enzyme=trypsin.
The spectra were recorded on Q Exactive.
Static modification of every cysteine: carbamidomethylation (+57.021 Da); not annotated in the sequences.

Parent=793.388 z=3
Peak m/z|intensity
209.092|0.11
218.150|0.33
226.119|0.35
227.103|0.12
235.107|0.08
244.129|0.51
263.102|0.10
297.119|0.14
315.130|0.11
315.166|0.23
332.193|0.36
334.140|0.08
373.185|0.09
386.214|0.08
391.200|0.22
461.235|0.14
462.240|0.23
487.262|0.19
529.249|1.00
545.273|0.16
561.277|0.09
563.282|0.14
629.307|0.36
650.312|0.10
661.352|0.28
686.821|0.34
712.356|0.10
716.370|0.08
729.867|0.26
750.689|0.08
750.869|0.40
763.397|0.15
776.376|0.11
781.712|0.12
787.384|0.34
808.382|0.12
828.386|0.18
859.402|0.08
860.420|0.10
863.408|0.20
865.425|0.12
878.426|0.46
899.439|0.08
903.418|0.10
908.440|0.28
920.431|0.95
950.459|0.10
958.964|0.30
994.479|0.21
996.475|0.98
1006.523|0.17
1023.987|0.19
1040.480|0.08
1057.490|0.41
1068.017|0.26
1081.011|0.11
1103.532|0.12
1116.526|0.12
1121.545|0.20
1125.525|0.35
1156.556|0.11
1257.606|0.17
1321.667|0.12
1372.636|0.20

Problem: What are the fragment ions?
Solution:
  218.150 y2
  226.119 b2-H2O
  227.103 b2-NH3
  235.107 DF-CO internal
  244.129 b2
  263.102 DF internal
  297.119 ENA-H2O internal
  315.130 ENA internal
  315.166 y3-NH3
  332.193 y3
  334.140 DFA internal
  373.185 b3-H2O
  391.200 b3
  461.235 y4
  462.240 b4
  529.249 y10++
  545.273 b5-H2O
  561.277 b10++
  563.282 b5
  629.307 y12++
  650.312 b6
  661.352 y6
  686.821 y13++
  729.867 b13++
  750.689 y21+++
  750.869 y14++
  763.397 b7
  776.376 y7
  787.384 p-H2O+++
  808.382 y15++
  859.402 b16++
  860.420 b8-H2O
  863.408 y8
  878.426 b8
  899.439 y17-H2O++
  908.440 y17++
  920.431 y9
  950.459 b18-H2O++
  958.964 y18++
  994.479 y19++
  1006.523 b9
  1023.987 b19++
  1057.490 y10
  1068.017 y20++
  1081.011 b20++
  1103.532 b10-H2O
  1116.526 b21++
  1121.545 b10
  1125.525 y21++
  1156.556 y11
  1257.606 y12
  1321.667 b12
  1372.636 y13

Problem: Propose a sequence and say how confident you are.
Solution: KDFATSIDKN[+0.9840]TVHGSDSLENAK [confident]